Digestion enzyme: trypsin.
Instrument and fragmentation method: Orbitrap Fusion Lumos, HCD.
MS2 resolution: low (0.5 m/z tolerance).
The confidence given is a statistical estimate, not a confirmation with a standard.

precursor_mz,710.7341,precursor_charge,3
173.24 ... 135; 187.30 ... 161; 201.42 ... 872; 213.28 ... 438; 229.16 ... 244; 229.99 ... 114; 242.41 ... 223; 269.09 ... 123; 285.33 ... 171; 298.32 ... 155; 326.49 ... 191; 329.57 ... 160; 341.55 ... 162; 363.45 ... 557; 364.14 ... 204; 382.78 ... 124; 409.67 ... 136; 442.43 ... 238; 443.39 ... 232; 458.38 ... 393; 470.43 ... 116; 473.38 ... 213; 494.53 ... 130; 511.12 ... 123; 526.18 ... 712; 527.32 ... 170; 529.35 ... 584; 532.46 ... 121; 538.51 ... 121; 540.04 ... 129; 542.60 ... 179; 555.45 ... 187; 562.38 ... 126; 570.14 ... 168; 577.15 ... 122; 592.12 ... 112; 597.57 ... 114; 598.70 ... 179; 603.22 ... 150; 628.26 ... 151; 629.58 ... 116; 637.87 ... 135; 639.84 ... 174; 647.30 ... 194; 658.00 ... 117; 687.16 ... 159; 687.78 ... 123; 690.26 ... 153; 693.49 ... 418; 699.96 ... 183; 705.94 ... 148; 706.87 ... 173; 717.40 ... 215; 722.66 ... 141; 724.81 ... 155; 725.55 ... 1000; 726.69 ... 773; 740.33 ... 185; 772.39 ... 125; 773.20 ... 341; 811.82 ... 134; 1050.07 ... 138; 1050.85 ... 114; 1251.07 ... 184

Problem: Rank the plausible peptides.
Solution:
1. SLQLINAVLQPDLPVAPEGR: 0.99

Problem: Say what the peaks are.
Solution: 458.38 -> y4, 529.35 -> y5, 725.55 -> y7, 363.45 -> y7(2+), 526.18 -> y10(2+), 201.42 -> b2, 442.43 -> b4, 555.45 -> b5, 647.30 -> b12(2+), 687.16 -> y13-H2O(2+), 173.24 -> a2

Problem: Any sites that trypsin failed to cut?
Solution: No missed sites.

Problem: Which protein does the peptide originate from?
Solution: Isoform 2 of Interphotoreceptor matrix proteoglycan 2 (Impg2, Q80XH2-2), residues 375 to 394.